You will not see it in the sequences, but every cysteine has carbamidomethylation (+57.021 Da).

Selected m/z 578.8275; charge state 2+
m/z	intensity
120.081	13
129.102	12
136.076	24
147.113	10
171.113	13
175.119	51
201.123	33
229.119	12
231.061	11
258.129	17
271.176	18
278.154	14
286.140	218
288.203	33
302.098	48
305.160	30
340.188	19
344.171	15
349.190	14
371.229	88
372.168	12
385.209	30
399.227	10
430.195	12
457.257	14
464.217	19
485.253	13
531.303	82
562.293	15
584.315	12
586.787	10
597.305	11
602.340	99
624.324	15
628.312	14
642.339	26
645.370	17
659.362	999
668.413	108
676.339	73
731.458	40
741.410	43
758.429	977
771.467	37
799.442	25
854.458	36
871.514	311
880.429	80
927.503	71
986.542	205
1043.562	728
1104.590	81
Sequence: IGDIVGAGWIR, 0.99
Formula: C53H85N15O14 | Monoisotopic mass: 1155.6400 Da | Error: +0.3 ppm | Share of listed intensity explained: 81% | Source protein: Enoyl reductase (ER) domain-containing protein (PPAR00522_LOCUS15430, A0A7S0VAU5) | Protein positions: 161-171 | Observed mass: 1155.640 Da | Residues whose order the peaks leave open: G8-W9
Peaks accounted for: 171.11 is b2; 175.12 is y1; 201.12 is int DI-28; 229.12 is int DI; 271.18 is y2-17; 286.14 is b3; 288.20 is y2; 371.23 is a4; 372.17 is int GAGW; 385.21 is int GDIV; 399.23 is b4; 457.26 is y3-17; 531.30 is y4; 602.34 is y5; 642.34 is y6-17; 659.36 is y6; 741.41 is y7-17; 758.43 is y7; 871.51 is y8; 986.54 is y9; 1043.56 is y10

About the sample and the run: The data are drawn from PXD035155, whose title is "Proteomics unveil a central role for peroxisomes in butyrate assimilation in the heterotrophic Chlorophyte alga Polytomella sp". In terms of species, the sample is from Polytomella sp. SAG 198.80. Sample conditions: strain: SAG 198.80; material: cells; medium: HBP medium with butyrate (1 gC/L); time: exponential growth phase. The sample was digested using trypsin. Instrument | Q Exactive HF.